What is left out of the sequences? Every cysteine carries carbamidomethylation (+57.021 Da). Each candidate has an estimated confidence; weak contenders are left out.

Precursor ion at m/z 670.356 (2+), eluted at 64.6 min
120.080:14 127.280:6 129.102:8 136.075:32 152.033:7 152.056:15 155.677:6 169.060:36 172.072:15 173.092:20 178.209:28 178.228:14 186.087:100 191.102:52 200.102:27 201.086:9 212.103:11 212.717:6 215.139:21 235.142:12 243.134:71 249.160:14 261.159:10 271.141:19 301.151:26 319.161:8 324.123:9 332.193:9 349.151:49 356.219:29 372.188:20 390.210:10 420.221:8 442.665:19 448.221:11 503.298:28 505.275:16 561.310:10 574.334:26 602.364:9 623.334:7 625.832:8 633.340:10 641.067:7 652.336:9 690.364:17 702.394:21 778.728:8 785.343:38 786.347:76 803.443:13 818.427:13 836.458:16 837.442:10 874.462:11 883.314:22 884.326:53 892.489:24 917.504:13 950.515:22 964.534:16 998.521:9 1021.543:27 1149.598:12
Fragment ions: y2+ +TA (191.10); y3+ +Q (319.16); y7+ (892.49); b2+ +GQ (186.09); b3+ +Y (349.15); b4+ +V (448.22); b5+ +K(+114.04) (690.36); b7+ +FL (950.52); b8+ +A (1021.54); b9+ +Q (1149.60); b10++ +T (625.83); y2-H2O+ (173.09); y3-H2O+ (301.15); y4-H2O+ (372.19); y10-NH3++ (633.34); b2-NH3+ (169.06); a4+ (420.22); K(+114.04)FL internal (503.30); YVK(+114.04) internal (505.28); K(+114.04)FLA internal (574.33); VK(+114.04)FL internal (602.36); imm. F (120.08); imm. Y (136.08)
Ranking:
1) GQYVK(+114.04)FLAQTA [confident]
Modifications: a diglycine remnant of ubiquitin on K5; Chemical formula: C61H94N16O18; Monoisotopic mass: 1338.6932 Da; Share of listed intensity explained: 44%; Protein: Acireductone dioxygenase (ADI1, Q9BV57); Protein's organism: Homo sapiens; Measured neutral mass: 1338.697 Da

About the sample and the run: The biological material was derived from Homo sapiens. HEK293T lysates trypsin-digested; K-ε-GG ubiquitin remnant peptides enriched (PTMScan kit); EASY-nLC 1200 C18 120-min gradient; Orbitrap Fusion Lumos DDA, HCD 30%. The sample: strain: HEK293T; material: cells; genotype: mysterin wild type overexpression; extract: K-ε-GG ubiquitin remnant peptide enrichment. enzyme=trypsin. Peptides were fragmented with HCD and the spectra were recorded on Orbitrap Fusion Lumos.